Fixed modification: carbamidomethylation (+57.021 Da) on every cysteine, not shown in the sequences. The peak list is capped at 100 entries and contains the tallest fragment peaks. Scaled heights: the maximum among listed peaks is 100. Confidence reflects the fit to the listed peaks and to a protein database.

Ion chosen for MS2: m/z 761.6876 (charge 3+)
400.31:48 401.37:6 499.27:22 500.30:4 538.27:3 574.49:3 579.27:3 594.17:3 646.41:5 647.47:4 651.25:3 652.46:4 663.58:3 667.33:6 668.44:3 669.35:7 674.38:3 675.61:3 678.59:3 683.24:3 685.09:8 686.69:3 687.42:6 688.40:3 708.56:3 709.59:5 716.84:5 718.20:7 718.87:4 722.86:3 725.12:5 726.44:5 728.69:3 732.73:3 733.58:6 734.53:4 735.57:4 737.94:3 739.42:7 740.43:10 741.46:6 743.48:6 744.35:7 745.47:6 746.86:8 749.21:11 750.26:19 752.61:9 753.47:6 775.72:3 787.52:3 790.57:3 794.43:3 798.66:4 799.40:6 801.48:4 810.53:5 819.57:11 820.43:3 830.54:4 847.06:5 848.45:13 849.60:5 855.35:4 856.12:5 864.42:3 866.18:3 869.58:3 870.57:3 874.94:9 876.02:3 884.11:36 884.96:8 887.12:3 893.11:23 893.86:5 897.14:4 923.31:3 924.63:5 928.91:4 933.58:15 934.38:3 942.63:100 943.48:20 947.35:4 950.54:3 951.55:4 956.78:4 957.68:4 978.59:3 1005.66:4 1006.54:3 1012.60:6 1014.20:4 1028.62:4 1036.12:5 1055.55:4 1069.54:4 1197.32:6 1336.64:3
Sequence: AWNTTLADNMSMVDSFVPQR, probability 90%
Modifications: none; Calculated mass: 2282.0460 Da; Mass error: -2.2 ppm; Share of listed intensity explained: 44%; Bond coverage: 6 of 19; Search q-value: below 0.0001; Stretches of unproven order: A1-L6, A7-M12, D14-S15, P18-R20
Fragment ions:
942.63,b17^2
400.31,y3
884.11,b16-18^2
893.11,b16^2
499.27,y4
933.58,b17-18^2
848.45,y7
819.57,b15^2
740.43,b7-18
687.42,b6
401.37,y3+i
646.41,y5
849.60,y7+i
500.30,y4+i
688.40,b6+i
1336.64,b12

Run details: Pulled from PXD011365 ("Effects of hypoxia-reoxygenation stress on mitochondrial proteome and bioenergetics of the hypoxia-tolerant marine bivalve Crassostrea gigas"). The biological material was derived from Magallana gigas. The sample: material: gill mitochondria; extract: phosphoprotein-enriched mitochondrial proteins. The digest was prepared with trypsin. MS2 resolution: low (0.5 m/z tolerance).